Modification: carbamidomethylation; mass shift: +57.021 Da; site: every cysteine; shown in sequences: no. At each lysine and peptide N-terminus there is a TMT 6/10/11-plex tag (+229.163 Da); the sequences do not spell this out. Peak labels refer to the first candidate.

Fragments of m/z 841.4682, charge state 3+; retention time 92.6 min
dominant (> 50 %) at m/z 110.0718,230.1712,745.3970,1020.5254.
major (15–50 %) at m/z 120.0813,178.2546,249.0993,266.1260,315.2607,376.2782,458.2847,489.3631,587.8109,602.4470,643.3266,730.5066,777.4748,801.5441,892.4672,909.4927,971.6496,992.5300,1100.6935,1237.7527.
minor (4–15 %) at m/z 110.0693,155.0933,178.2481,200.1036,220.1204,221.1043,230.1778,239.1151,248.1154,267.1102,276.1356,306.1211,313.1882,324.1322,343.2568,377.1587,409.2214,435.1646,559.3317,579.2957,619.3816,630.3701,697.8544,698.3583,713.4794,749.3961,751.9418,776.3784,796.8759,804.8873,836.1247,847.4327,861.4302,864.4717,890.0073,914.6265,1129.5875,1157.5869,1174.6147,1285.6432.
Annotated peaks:
ion	m/z
y_1 +K	376.2782
y_2 +L	489.3631
y_3 +L	602.4470
y_4 +Q	730.5066
y_5 +A	801.5441
y_6 +I	914.6265
y_7 +G	971.6496
y_8 +E	1100.6935
y_9 +H	1237.7527
y_9^2+	619.3816
y_11^2+ +HQ	751.9418
b_1 +I	343.2568
b_2 +D	458.2847
b_3 +T	559.3317
b_4 +A	630.3701
b_5 +D	745.3970
b_6 +F	892.4672
b_7 +Q	1020.5254
b_8 +H	1157.5869
b_8^2+	579.2957
b_9 +Q	1285.6432
b_9^2+	643.3266
b_11^2+ +HE	776.3784
b_12^2+ +G	804.8873
b_13^2+ +I	861.4302
y_4-NH3	713.4794
a_1	315.2607
a_6	864.4717
a_7	992.5300
a_8	1129.5875
AQ internal	200.1036
HE-CO internal	239.1151
HE-H2O internal	249.0993
QH internal	266.1260
HE internal	267.1102
FQ internal	276.1356
HEG-H2O internal	306.1211
IAQ internal	313.1882
HEG internal	324.1322
immonium H	110.0718
immonium F	120.0813
cleaved tag	230.1712
Sequences that fit: {"IDTADFQHQHEGIAQLLK": "99%"}
Modifications: only the fixed ones | Formula: C107[13C]8H182N28[15N]2O33 | Theoretical neutral mass: 2521.3695 Da | Mass error: +5.3 ppm | Backbone bonds with an ion: 17 of 17 | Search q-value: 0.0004 | Protein's organism: Desulfitobacterium hafniense | Observed mass: 2521.383 Da

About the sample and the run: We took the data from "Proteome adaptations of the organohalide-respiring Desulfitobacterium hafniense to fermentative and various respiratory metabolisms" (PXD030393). The sample analysed here came from Desulfitobacterium hafniense DCB-2. The sample: strain: DCB-2; material: cells; extract: OFF-Gel peptide fraction; fraction: 04. For digestion, trypsin was used. These are HCD spectra acquired on Orbitrap Fusion Lumos.